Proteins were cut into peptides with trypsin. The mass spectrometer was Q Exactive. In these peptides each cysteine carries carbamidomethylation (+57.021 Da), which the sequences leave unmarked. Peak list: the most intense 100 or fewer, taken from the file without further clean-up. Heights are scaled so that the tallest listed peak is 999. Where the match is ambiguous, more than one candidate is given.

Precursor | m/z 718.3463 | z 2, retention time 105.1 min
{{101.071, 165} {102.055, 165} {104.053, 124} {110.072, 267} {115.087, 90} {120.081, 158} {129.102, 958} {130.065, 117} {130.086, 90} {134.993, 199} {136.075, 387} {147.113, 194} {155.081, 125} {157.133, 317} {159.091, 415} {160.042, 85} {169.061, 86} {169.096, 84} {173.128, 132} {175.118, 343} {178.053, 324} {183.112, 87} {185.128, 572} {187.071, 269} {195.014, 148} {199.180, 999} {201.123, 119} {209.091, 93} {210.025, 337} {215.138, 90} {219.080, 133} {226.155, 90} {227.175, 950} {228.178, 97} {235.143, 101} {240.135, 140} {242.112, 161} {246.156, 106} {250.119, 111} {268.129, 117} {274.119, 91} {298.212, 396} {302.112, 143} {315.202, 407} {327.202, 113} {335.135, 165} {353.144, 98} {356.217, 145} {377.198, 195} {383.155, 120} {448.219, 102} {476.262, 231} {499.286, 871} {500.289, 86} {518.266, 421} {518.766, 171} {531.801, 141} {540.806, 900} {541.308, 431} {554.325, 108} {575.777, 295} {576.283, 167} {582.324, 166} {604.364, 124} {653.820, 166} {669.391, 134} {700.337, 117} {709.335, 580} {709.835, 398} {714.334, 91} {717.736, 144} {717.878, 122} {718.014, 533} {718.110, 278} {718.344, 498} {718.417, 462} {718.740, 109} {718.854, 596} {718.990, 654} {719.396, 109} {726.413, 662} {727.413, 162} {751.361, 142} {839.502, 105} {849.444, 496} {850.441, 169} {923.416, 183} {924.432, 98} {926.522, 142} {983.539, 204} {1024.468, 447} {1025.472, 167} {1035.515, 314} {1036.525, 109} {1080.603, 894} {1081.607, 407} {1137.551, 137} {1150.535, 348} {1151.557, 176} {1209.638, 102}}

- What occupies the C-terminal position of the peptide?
  Residue: arginine (R).

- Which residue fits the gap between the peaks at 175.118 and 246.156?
  gap=71.038; residue=alanine (A); residue mass=71.037

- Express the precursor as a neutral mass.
  The neutral mass is 1434.678 Da, from (m/z − 1.00728) × 2.

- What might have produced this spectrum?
  EGVDWMNKVMAR
Assignment confidence: secure

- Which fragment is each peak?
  [(709.335, "precursor-H2O^2"), (718.344, "precursor^2"), (849.444, "y_7"), (518.266, "y_8^2"), (159.091, "Imm-W"), (709.835, "precursor-H2O^2 13C"), (1150.535, "y_9"), (175.118, "y_1"), (1035.515, "y_8"), (575.777, "y_9^2"), (187.071, "b_2"), (476.262, "y_4"), (377.198, "y_3"), (518.766, "y_8^2 13C"), (850.441, "y_7 13C"), (576.283, "y_9^2 13C"), (653.820, "y_11^2"), (102.055, "a_1"), (104.053, "Imm-M"), (604.364, "y_5"), (383.155, "b_4-H2O"), (268.129, "b_3-H2O"), (1036.525, "y_8 13C"), (246.156, "y_2"), (169.061, "b_2-H2O")]
Likely co-fragmented peptide: LLEPGSLGGIPSPAK, charge 2, m/z 718.41; its peaks: y_1 147.113, b_2 227.175, y_3 315.202, b_3 356.217, y_5 499.286, y_7 669.391, y_8 726.413, y_9 839.502, y_12 1080.603